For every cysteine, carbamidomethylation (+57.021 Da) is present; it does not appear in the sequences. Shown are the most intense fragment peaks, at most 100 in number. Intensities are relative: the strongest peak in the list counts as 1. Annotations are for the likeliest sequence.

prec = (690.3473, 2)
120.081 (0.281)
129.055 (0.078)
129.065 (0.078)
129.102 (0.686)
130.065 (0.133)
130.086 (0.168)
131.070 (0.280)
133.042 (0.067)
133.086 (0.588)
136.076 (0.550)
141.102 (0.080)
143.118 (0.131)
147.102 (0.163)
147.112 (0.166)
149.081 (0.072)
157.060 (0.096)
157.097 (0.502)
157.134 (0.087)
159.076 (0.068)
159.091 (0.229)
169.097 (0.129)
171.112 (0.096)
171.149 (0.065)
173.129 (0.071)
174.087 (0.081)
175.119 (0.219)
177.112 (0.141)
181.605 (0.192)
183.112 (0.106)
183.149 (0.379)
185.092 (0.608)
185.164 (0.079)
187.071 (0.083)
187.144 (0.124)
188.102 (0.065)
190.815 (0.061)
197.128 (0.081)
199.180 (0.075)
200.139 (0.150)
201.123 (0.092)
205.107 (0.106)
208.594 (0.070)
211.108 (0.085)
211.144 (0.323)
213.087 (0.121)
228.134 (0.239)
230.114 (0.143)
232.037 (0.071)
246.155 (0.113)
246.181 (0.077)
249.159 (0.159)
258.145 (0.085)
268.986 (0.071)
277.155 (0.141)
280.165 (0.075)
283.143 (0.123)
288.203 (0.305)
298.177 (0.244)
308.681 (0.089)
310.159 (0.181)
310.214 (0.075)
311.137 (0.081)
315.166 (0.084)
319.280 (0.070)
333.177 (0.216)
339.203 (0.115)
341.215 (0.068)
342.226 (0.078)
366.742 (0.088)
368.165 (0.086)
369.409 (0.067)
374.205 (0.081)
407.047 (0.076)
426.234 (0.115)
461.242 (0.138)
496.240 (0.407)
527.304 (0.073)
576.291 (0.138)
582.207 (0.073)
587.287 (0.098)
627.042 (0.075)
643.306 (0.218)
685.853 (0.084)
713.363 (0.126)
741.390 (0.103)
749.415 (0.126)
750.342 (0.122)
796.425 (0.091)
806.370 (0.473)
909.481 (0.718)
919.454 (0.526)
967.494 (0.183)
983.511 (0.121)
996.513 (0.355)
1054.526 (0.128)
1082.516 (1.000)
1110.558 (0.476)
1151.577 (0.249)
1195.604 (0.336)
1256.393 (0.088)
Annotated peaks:
1082.516  y8
129.102  y1-H2O
185.092  b2
136.076  imm. Y
919.454  y7
157.097  a2
806.370  y6
496.240  y4
1195.604  y9
120.081  imm. F
298.177  b3
643.306  y5
333.177  y3
130.086  y1-NH3
147.112  y1
461.242  b4
587.287  int YIYF
258.145  y2-H2O
315.166  y3-H2O
374.205  int PIY
280.165  b3-H2O
Suggested sequence: SPIYIYFYGEK
Confidence in the match: near certain
Could also be: -
Calculated mass: 1378.6809 Da
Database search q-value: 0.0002
Observed mass: 1378.680 Da
Stretches of unproven order: S1-P2, G9-E10

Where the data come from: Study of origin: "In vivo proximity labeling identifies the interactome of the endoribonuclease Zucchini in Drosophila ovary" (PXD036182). The sample was taken from Drosophila melanogaster. Conditions of this sample: material: ovary; extract: streptavidin-enriched biotinylated peptides. Digestion enzyme: trypsin. The instrument was Orbitrap Eclipse, and the fragmentation method was HCD.